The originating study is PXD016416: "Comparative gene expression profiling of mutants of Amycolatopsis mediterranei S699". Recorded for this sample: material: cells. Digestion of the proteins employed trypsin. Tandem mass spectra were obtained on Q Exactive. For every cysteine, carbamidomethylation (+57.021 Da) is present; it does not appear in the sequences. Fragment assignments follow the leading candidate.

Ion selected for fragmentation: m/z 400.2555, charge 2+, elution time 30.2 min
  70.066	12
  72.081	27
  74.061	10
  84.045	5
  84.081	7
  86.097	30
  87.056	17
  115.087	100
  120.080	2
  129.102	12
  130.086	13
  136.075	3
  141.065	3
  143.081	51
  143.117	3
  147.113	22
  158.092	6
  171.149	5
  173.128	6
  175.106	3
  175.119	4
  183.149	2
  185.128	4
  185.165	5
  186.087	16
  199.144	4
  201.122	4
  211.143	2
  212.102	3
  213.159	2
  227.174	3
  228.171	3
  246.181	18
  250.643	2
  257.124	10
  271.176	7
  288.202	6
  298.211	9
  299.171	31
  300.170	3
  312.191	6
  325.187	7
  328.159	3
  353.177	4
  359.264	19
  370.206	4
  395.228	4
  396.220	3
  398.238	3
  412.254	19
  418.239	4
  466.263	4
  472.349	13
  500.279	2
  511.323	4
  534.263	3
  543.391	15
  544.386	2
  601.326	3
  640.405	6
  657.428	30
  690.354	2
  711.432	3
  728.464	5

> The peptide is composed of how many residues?
8 residues in total.

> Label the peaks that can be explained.
147.113 [y1 +K], 246.181 [y2 +V], 359.264 [y3 +L], 472.349 [y4 +L], 543.391 [y5 +A], 657.428 [y6 +N], 728.464 [y7 +A], 143.081 [b2 +AA], 257.124 [b3 +N], 328.159 [b4 +A], 129.102 [y1-H2O], 130.086 [y1-NH3], 228.171 [y2-H2O], 640.405 [y6-NH3], 711.432 [y7-NH3], 115.087 [a2], 158.092 [int AN-CO], 185.128 [int AL], 185.165 [int LV-CO], 186.087 [int AN], 213.159 [int LV], 227.174 [int LL], 298.211 [int ALL], 299.171 [int NAL], 370.206 [int ANAL], 412.254 [int NALL], 72.081 [immonium V], 84.081 [immonium K-NH3], 86.097 [immonium L/I], 87.056 [immonium N]

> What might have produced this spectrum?
AANALLVK, 0.99

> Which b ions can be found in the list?
b2, b3 and b4.

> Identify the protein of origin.
Enolase (eno, A0A9R0UDF2), residues 328 to 335.

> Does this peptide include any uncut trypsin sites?
None present.

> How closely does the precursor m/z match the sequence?
Theoretical m/z 400.2554; mass error +0.1 ppm.